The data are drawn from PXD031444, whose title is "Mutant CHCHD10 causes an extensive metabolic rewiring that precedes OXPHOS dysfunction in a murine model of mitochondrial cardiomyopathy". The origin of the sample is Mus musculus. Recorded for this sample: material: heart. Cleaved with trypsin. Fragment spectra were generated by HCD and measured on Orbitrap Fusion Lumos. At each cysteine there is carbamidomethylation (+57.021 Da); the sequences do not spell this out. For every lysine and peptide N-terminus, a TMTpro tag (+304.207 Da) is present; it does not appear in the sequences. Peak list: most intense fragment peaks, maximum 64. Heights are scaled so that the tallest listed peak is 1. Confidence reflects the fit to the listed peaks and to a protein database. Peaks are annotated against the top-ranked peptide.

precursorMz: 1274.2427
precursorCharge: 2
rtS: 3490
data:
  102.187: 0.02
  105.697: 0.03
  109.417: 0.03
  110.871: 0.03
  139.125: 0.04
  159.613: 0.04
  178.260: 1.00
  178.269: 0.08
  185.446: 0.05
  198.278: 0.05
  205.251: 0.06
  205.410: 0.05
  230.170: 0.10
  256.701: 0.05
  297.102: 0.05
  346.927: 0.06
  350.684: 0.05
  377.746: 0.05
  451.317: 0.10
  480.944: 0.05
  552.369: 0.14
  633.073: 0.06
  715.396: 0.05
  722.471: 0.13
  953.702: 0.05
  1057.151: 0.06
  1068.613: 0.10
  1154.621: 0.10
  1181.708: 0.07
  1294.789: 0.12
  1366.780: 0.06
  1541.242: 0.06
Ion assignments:
- 451.317: y1 +K
- 552.369: y2 +T
- 722.471: y4 +GI
- 1154.621: y8
- 1366.780: y10 +LV
- 1068.613: b4
- 1181.708: b5 +I
- 1294.789: b6 +L
Matches:
1. ESKDILVTSEDGITK (very strong)
Chemical formula: C93[13C]21H194N20[15N]6O37
Error: +3.3 ppm
Share of listed intensity explained: 27%
Backbone bonds with an ion: 7 of 14
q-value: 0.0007
Residues the ladder does not order: E1-D4, T8-D11, G12-I13